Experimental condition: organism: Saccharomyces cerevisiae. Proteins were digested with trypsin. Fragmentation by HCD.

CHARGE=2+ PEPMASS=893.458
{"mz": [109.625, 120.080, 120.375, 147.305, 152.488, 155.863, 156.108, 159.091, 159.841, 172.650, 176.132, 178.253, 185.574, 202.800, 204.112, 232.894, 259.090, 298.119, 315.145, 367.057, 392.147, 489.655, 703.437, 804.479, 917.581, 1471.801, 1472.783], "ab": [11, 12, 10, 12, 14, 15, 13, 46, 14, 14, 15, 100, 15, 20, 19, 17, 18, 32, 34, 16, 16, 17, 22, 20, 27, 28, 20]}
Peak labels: 703.437: y7 | 804.479: y8 | 917.581: y9 | 315.145: b2 | 298.119: b2-NH3 | 392.147: FED internal | 120.080: immonium F | 159.091: immonium W
Proposed peptide: WQFEDYLTGLLSSVK [strong]
Elemental formula: C84H124N18O25
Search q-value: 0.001
Neutral mass: 1784.901 Da